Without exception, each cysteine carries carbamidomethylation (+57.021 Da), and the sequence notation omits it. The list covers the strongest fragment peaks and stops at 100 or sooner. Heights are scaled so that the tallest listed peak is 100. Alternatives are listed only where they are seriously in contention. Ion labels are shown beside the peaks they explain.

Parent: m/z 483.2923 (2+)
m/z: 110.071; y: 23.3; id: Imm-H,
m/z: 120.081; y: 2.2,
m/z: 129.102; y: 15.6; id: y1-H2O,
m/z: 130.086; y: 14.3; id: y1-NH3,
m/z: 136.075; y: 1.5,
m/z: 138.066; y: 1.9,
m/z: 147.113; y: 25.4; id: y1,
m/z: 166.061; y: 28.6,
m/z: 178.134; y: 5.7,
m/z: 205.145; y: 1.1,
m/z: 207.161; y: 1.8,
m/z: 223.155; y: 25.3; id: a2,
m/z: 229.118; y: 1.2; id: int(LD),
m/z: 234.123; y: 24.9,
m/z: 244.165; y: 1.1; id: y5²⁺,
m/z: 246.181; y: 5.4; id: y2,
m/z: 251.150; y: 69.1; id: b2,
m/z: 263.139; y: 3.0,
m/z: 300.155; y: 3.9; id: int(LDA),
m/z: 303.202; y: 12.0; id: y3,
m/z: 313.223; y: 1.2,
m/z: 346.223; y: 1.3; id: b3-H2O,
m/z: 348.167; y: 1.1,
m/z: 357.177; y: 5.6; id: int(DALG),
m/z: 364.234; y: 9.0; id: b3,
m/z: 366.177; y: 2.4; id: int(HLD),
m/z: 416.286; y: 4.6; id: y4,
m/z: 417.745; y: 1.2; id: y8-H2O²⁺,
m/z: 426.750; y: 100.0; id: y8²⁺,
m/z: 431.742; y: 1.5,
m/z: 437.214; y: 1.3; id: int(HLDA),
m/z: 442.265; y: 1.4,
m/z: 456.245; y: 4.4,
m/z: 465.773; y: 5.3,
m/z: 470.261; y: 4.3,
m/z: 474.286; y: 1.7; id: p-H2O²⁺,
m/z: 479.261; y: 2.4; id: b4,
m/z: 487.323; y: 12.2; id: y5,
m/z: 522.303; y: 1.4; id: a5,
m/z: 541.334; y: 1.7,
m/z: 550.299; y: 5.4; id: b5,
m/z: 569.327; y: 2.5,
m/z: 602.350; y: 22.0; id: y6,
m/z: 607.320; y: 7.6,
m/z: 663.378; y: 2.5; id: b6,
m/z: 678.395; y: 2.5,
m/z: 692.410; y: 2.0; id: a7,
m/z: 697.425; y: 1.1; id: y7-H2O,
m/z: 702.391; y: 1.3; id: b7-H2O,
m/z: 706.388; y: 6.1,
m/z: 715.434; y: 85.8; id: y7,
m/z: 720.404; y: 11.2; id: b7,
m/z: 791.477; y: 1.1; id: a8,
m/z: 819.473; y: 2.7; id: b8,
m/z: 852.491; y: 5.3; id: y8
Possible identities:
1. LHLDALGVK (confidence 0.99)
Modified residues: none | Matched intensity: 81% | From protein: Adenosylhomocysteinase (ahcY, A0ABZ1U413) | Species: Kitasatospora purpeofusca

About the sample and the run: The proteins had been digested by trypsin. Run on Orbitrap Exploris 480, fragmented with HCD.